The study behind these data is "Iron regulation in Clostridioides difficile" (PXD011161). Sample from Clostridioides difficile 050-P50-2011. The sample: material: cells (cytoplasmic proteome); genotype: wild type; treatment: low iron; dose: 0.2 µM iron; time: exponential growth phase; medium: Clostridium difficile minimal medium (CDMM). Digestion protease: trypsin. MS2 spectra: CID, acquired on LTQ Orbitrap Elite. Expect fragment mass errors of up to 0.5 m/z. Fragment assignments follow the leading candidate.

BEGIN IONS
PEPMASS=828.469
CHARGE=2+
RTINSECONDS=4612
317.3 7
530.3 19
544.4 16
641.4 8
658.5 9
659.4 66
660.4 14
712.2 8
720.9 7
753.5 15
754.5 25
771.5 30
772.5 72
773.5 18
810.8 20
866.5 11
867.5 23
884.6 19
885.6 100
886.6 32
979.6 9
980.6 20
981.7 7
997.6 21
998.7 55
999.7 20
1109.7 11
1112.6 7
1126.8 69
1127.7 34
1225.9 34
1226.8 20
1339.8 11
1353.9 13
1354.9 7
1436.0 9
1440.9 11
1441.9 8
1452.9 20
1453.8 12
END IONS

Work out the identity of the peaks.
y3 317.3
y5 544.4
y6 659.4
y7 772.5
y8 885.6
y9 998.7
y10 1126.8
y11 1225.9
y12 1353.9
y13 1440.9
y13^2 720.9
b5 530.3
b6 658.5
b7 771.5
b8 884.6
b9 997.6
b10 1112.6
b12 1339.8
b13 1452.9
y10-NH3 1109.7
y13-H2O^2 712.2
b6-NH3 641.4
b7-H2O 753.5
b8-H2O 866.5
b8-NH3 867.5
b9-H2O 979.6
b9-NH3 980.6
b7-NH3 or y7-H2O 754.5
y6 M+1 660.4
y7 M+1 773.5
y8 M+1 886.6
y9 M+1 999.7
y10 M+1 1127.7
y11 M+1 1226.8
y12 M+1 1354.9
y13 M+1 1441.9
b13 M+1 1453.8

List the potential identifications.
NTSQVQILIDNLLGK (99%)

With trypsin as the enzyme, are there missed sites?
The peptide contains none.

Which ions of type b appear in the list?
b5, b6, b7, b8, b9, b10, b12 and b13.

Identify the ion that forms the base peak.
Ion: y8. m/z: 885.6. Corresponds to the last 8 residues (LIDNLLGK), charge 1+.